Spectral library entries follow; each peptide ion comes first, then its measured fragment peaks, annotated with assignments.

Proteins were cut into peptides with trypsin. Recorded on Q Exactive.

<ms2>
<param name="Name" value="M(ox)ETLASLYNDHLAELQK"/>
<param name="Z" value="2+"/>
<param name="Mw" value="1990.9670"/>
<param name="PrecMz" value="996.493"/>
<peak_mz>101.072 110.072 120.081 129.103 130.087 136.076 147.113 175.119 186.088 201.087 213.087 215.140 218.254 242.151 249.091 258.146 259.076 277.086 284.125 314.135 341.220 360.122 378.134 385.258 388.258 473.205 491.221 561.345 588.335 701.417 838.482 916.498 956.454 1067.543 1227.597 1230.614 1273.638 1343.692 1430.733 1501.763</peak_mz>
<rel_int>16 27 32 31 16 28 35 33 23 30 29 16 25 19 21 17 19 100 25 21 16 65 67 29 19 24 17 16 29 19 36 34 19 26 17 53 33 30 69 44</rel_int>
<ann>"Imm-Q" "Imm-H" "" "y1-18" "y1-17" "Imm-Y" "y1" "" "" "AE internal" "b2-64" "TL internal" "" "LQ internal" "a2" "y2-17" "b2-18" "b2" "" "b3-64" "" "b3-18" "b3" "" "y3" "b4-18" "b4" "" "y5" "y6" "y7" "" "" "y9" "" "y10" "" "y11" "y12" "y13"</ann>
</ms2>
P(correct): 99%

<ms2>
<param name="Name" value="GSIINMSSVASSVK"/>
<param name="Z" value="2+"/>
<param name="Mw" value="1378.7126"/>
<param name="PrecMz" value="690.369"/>
<peak_mz>101.071 110.072 120.081 129.103 130.087 133.061 136.076 147.113 159.077 159.092 169.097 173.129 175.120 185.165 199.181 201.124 213.088 213.161 215.139 218.288 223.156 227.176 228.135 230.114 240.135 249.160 258.145 332.164 333.214 371.233 420.247 491.285 590.359 673.360 677.388 764.418 895.457 992.481 1009.501 1122.584</peak_mz>
<rel_int>15 32 23 18 10 8 33 20 18 23 8 10 18 15 17 11 14 9 8 11 8 8 18 100 89 9 53 12 12 8 22 23 8 8 18 48 30 8 65 22</rel_int>
<ann>"" "" "" "y1-18" "y1-17" "" "" "y1" "AS internal" "" "" "SI-28 internal" "" "" "II-28 internal" "SI internal" "" "" "" "" "" "II internal" "IN internal" "" "b3-18" "" "b3" "" "y3" "b4" "y4" "y5" "" "" "y7" "y8" "y9" "y10-17" "y10" "y11"</ann>
</ms2>
P(correct): 90%

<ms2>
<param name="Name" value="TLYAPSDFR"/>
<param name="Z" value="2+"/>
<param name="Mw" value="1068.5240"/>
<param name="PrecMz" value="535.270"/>
<peak_mz>101.071 110.072 112.087 120.081 129.103 130.087 136.076 142.123 143.118 147.113 158.092 167.056 171.113 175.119 185.166 186.088 187.144 207.113 215.115 215.139 216.097 235.107 249.160 285.119 299.062 300.119 302.146 311.153 322.188 359.029 378.203 415.038 490.236 516.249 517.234 524.248 604.271 621.299 692.336 855.401</peak_mz>
<rel_int>10 11 4 13 14 5 42 3 9 7 10 6 4 24 4 3 100 8 4 33 4 4 3 4 25 4 6 15 55 3 6 9 4 5 8 5 6 43 24 56</rel_int>
<ann>"" "" "Imm-R-17" "Imm-F" "" "" "Imm-Y" "" "" "" "y1-17" "" "" "y1" "" "" "a2" "YA-28 internal" "" "b2" "" "YA internal" "" "" "" "PSD internal" "y5-18^2+" "y5^2+" "y2" "" "b3" "" "" "" "" "y4" "y5-17" "y5" "y6" "y7"</ann>
</ms2>
P(correct): 99%

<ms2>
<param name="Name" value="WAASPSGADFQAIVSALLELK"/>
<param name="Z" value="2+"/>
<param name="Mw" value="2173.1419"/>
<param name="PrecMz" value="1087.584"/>
<peak_mz>130.065 147.113 158.097 159.091 185.091 230.131 241.098 258.124 260.197 284.140 313.151 329.161 371.170 371.226 381.156 382.170 389.241 398.182 399.167 416.194 428.178 502.324 615.408 686.447 703.309 773.478 774.334 872.548 879.987 887.428 923.504 985.630 1056.674 1184.728 1331.797 1446.824 1574.883 1661.910 1662.920 1758.972</peak_mz>
<rel_int>21 20 13 58 14 40 14 100 38 14 17 62 14 22 14 14 23 23 13 26 46 27 20 15 17 56 19 52 67 20 14 36 45 30 28 34 15 14 16 61</rel_int>
<ann>"" "y1" "" "Imm-W" "SP internal" "a2" "" "b2" "y2" "" "PSGA internal" "b3" "" "y3-18" "" "" "y3" "b4-18" "" "b4" "PSGAD internal" "y4" "y5" "y6" "" "y7" "" "y8" "y17^2+" "" "y18^2+" "y9" "y10" "y11" "y12" "y13" "y15" "y16" "y16 iso1" "y17"</ann>
</ms2>
P(correct): 99%